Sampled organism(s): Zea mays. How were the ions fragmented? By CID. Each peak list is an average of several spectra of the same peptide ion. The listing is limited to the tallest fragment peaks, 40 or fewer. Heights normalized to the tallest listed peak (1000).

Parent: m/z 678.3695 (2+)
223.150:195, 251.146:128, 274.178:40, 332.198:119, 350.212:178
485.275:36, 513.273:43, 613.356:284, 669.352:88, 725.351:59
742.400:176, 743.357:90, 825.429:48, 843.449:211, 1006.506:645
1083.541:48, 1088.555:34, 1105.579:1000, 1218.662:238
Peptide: HIVYTEPLEVR
Certainty: confident
Calculated mass: 1354.7245 Da
Explained intensity: 99%
Backbone bonds with an ion: 7 of 10
Order not shown by the fragments: P7-E9, V10-R11
Peak assignments: 223.150 is a2; 251.146 is b2; 274.178 is y2; 332.198 is b3-18; 350.212 is b3; 485.275 is a4; 513.273 is b4; 613.356 is y5; 669.352 is precursor-18^2; 725.351 is b6-18; 742.400 is y6; 743.357 is b6; 825.429 is y7-18; 843.449 is y7; 1006.506 is y8; 1088.555 is y9-17; 1105.579 is y9; 1218.662 is y10